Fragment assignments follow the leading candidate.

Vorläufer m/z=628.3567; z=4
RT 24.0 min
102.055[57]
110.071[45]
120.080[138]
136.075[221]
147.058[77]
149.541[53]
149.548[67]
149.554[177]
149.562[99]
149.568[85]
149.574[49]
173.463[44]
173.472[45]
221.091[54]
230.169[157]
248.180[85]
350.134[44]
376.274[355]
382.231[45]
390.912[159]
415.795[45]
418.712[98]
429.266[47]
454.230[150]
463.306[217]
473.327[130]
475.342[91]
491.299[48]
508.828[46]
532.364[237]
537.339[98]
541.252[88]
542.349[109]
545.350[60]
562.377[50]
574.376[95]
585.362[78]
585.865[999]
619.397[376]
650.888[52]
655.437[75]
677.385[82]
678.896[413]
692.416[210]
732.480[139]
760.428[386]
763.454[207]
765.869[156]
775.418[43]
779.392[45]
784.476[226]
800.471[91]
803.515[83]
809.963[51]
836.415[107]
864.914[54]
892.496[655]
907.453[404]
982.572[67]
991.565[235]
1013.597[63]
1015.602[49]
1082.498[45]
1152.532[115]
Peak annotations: 376.274 [y1 +K[TMT6plex]] | 473.327 [y2 +P] | 415.795 [y3²⁺ +K[TMT6plex]] | 508.828 [y5²⁺ +GE] | 537.339 [y6²⁺ +G] | 585.865 [y7²⁺ +P] | 390.912 [y7³⁺] | 678.896 [y9²⁺ +GE] | 760.428 [y10²⁺ +Y] | 809.963 [y11²⁺ +V] | 545.350 [b3 +[TMT6plex]-TIT] | 692.416 [b4 +F] | 763.454 [b5 +A] | 892.496 [b6 +E] | 991.565 [b7 +V] | 221.091 [internal YG] | 350.134 [internal YGE] | 102.055 [Imm-E] | 120.080 [Imm-F] | 136.075 [Imm-Y] | 230.169 [whole tag]
Proposed sequence: [TMT6plex]-TITFAEVYGEPGGEK[TMT6plex]PK[TMT6plex] 99%
Formula: C107[13C]12H187N22[15N]3O33; Calculated mass: 2509.4037 Da; Mass error: -2.4 ppm; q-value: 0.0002; Species: Chaetomium thermophilum; Measured neutral mass: 2509.398 Da; Order not shown by the fragments: T1-T3, G9-E10, G13-E14

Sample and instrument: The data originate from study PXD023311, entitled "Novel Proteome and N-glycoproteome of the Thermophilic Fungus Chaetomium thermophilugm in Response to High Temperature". Taxon: Thermochaetoides thermophila. Sample conditions: strain: CGMCC 3.17990; material: mycelium; medium: CCM medium; time: 3 days growth; temperature: 30, 50 and 55 °C mixed in one TMT set; fraction: 3. Protease used: trypsin. Instrument and fragmentation method: Q Exactive Plus, HCD.